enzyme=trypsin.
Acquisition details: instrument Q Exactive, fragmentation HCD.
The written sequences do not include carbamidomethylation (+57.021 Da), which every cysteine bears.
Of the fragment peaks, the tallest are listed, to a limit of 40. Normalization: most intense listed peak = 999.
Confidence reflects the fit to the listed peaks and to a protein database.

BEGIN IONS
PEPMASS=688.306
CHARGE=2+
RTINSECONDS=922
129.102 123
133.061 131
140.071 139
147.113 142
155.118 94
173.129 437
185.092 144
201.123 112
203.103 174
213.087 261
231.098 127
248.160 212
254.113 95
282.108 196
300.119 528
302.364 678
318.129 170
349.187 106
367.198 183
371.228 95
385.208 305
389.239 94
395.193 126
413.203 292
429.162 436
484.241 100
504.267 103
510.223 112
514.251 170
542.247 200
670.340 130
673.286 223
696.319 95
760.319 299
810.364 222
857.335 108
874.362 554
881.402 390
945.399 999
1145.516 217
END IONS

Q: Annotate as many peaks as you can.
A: 129.102 y1-H2O; 147.113 y1; 173.129 internal-SI-CO; 201.123 internal-SI; 203.103 a2; 213.087 b2-H2O; 231.098 b2; 248.160 y2; 300.119 b3-H2O; 318.129 b3; 413.203 b4-H2O; 484.241 b5-H2O; 510.223 y4; 673.286 y5; 696.319 y6-CH4SO; 760.319 y6; 810.364 y7-CH4SO; 857.335 y7-NH3; 874.362 y7; 881.402 y8-CH4SO; 945.399 y8; 1145.516 y10

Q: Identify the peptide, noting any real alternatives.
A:
1. ETSIANSYM(+15.99)DTK | 99%

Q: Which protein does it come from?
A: Type 4 coupling protein DotL (dotL, Q5ZYC6), residues 524 to 535.

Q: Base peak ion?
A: The ion y8 accounts for m/z 945.399: the last 8 residues (ANSYMDTK), charge 1+.

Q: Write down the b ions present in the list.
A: b2 and b3.

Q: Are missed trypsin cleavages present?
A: No, none.